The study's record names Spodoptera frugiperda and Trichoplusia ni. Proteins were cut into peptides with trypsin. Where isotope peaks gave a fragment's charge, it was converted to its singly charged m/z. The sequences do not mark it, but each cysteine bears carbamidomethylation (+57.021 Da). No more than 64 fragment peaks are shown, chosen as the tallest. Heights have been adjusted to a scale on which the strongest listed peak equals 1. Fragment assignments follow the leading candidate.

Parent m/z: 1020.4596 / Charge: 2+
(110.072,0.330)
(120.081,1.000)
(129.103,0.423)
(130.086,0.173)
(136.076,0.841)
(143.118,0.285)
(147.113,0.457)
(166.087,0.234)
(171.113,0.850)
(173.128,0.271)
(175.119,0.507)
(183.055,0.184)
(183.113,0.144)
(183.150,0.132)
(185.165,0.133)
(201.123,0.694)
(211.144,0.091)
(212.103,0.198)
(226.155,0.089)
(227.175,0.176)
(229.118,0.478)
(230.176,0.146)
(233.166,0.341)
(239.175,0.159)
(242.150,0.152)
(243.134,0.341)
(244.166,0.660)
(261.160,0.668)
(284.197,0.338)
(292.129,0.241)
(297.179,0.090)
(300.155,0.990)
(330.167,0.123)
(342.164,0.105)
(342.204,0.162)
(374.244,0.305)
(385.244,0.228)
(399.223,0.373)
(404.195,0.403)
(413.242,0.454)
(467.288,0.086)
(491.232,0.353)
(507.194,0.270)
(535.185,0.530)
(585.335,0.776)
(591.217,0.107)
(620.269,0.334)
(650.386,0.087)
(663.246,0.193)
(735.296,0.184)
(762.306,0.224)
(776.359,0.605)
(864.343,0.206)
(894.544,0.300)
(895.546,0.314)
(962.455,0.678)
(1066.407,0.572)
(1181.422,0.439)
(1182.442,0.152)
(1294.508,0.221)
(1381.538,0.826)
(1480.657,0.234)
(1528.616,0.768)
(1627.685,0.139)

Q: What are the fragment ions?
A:
120.081	Imm-F
129.103	y1-H2O
130.086	y1-NH3
143.118	a2
147.113	y1
171.113	b2
226.155	y2-H2O
244.166	y2
284.197	b3
300.155	internal GLE
342.204	internal LEV
385.244	a4
399.223	internal GLEV
404.195	y3
413.242	b4
491.232	y4
591.217	y10 2+
620.269	y5
735.296	y6
864.343	y7
1066.407	y9
1181.422	y10
1294.508	y11
1381.538	y12
1528.616	y13
1627.685	y14

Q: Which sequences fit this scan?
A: IGLEVFSLDSDEDESCPK
Conf.: very high

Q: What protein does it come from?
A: Uncharacterized protein LOC118280206 (LOC118280206, A0A9R0E4D1, Spodoptera frugiperda), residues 1170 to 1187; number of other genes with the same peptide: 1.